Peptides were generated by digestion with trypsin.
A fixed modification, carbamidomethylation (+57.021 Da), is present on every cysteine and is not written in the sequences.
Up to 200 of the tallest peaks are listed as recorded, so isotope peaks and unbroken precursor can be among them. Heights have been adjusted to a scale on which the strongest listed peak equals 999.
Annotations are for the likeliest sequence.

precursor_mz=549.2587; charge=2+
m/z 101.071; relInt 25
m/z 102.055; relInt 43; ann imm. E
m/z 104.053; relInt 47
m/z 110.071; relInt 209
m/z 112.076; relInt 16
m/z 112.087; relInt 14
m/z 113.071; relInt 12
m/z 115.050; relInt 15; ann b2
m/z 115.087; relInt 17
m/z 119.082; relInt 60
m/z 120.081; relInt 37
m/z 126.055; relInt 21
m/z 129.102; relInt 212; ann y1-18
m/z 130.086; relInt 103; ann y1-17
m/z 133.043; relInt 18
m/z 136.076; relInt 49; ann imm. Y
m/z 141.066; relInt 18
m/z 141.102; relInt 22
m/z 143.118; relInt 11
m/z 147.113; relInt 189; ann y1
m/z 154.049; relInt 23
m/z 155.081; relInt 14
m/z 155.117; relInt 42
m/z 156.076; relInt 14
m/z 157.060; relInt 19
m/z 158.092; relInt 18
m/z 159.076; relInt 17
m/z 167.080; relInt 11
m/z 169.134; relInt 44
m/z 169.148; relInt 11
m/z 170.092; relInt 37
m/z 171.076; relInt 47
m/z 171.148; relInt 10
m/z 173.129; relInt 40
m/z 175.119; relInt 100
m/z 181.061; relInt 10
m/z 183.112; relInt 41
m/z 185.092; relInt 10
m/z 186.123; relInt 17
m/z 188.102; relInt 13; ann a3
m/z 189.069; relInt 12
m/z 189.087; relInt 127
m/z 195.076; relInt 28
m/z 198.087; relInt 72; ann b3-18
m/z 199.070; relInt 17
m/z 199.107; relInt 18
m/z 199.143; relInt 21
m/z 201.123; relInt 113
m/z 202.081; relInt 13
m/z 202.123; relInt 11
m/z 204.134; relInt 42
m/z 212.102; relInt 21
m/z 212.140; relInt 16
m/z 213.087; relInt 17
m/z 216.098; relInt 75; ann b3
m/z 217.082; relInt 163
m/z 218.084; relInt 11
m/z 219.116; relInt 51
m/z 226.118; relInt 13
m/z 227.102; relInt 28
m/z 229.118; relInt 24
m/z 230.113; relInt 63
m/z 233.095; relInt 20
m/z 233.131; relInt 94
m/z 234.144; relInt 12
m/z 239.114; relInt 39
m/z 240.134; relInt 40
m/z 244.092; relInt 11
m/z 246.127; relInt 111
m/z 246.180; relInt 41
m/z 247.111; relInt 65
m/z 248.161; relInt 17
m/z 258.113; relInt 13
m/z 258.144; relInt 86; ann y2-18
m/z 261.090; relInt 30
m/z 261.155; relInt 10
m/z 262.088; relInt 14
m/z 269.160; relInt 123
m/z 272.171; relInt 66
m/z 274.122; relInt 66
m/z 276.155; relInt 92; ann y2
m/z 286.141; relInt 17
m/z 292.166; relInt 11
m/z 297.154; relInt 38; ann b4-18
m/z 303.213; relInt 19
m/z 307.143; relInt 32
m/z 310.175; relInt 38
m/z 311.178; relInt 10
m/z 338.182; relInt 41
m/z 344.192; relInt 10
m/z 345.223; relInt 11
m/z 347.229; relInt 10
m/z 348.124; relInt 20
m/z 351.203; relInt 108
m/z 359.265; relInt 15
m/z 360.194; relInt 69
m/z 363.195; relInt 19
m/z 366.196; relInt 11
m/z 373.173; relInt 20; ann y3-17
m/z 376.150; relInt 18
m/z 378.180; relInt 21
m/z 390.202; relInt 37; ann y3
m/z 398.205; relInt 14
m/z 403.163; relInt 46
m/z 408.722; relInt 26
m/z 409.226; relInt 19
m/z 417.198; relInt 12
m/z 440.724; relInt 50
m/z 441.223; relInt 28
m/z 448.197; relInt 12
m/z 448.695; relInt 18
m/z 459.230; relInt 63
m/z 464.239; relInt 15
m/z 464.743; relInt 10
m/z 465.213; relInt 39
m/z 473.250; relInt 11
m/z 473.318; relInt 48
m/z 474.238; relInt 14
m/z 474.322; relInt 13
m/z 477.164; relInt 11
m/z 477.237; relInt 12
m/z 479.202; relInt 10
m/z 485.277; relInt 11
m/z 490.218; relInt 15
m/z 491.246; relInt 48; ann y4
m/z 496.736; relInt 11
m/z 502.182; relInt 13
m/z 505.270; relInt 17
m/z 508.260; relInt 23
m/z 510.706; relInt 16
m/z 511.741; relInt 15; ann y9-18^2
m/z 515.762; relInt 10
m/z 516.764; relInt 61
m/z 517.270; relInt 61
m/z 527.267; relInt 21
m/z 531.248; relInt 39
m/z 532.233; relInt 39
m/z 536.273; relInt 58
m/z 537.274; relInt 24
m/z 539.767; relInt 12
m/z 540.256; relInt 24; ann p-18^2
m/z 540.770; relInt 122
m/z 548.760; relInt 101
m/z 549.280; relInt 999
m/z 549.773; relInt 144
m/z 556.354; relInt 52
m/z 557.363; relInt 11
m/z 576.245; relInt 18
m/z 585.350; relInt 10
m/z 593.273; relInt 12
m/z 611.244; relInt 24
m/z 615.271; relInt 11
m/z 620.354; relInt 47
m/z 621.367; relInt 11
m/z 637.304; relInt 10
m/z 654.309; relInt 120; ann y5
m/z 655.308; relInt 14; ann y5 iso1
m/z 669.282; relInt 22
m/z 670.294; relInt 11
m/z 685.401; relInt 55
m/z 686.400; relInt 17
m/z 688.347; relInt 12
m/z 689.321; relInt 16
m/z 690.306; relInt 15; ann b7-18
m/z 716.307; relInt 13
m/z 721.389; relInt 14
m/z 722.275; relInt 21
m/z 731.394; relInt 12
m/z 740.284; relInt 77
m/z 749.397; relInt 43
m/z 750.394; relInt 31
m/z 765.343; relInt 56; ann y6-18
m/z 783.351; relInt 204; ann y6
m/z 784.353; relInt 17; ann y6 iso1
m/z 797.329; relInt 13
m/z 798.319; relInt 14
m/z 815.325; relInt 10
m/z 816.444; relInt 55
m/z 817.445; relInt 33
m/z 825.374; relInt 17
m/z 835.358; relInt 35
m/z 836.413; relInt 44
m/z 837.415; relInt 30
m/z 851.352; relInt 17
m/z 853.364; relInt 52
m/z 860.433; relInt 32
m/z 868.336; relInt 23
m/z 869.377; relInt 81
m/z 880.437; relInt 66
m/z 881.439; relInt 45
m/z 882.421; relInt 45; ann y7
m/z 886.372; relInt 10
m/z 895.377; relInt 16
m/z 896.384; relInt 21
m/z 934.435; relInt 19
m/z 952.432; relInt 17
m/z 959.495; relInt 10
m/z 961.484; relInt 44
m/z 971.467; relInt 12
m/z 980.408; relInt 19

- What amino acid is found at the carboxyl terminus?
  K (lysine).

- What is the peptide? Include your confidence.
  GGTVEYTNEK (firm)
Looks chimeric with: HTDQEELVK, 2+, precursor 549.77. Ions: b2 239.114, y2 246.180, y3 359.265, b5 611.244, b6 740.284, b7 853.364, y7 860.433, b8 952.432, y8 961.484